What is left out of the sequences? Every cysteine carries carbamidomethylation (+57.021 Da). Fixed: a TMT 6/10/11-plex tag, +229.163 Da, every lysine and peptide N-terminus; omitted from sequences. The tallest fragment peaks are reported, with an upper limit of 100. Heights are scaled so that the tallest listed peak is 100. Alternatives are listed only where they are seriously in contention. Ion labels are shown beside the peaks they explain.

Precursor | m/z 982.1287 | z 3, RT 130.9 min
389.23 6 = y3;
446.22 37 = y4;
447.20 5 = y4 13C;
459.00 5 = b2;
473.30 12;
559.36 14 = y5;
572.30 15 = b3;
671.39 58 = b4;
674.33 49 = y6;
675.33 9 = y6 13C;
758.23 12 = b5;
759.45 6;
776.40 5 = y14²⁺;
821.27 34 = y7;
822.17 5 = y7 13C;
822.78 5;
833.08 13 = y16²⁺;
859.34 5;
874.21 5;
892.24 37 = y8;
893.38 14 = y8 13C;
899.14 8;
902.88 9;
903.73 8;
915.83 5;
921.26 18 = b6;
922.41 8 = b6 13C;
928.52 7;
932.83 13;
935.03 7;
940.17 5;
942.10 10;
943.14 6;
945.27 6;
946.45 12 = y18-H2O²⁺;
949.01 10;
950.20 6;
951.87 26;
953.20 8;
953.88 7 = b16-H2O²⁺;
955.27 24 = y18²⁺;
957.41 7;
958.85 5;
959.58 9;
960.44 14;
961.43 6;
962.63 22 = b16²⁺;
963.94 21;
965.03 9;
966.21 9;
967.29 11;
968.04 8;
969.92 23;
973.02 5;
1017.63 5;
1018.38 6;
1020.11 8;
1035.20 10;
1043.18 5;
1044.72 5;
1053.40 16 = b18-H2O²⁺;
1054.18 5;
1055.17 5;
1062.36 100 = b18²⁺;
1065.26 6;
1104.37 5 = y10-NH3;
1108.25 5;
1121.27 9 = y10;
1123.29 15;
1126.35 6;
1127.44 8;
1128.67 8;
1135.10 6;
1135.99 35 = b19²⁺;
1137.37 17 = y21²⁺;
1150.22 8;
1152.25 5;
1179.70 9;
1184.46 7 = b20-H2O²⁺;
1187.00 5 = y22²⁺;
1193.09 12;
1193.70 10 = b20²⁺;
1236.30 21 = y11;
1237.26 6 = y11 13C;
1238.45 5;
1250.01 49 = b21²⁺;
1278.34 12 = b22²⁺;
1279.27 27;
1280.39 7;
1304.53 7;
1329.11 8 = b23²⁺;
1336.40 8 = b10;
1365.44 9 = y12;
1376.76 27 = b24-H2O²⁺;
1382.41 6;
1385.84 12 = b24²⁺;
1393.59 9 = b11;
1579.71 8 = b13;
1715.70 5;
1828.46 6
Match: DNIVSYNDEGGGEEDTQAFDIGTLR
Chance of being right: 99%
Alternatives: nothing close
Formula: C121[13C]4H191N32[15N]O49
Precursor mass error: +2.4 ppm
Share of listed intensity explained: 61%
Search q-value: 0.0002
Order taken from the database: D1-N2, D8-E9, G12-E13

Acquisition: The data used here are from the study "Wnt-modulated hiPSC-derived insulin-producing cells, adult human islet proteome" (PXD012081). This sample is of Homo sapiens origin. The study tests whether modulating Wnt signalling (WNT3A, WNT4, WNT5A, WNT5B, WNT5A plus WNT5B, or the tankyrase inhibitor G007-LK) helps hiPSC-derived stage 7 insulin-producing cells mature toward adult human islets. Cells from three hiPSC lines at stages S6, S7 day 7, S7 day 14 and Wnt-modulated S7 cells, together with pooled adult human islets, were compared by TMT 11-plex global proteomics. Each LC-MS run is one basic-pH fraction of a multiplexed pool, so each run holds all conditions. Cells and islets lysed, FASP digestion, TMT 11-plex labelling, offline basic pH reversed-phase fractionation into 12 fractions; nanoLC (Accucore C18, 2.5 h gradient) on Orbitrap Fusion with multi-notch SPS-MS3 quantification. Protein digestion was performed with trypsin. How were the spectra acquired? On Orbitrap Fusion, using CID. Low-resolution MS/MS; allow 0.5 m/z on fragment masses.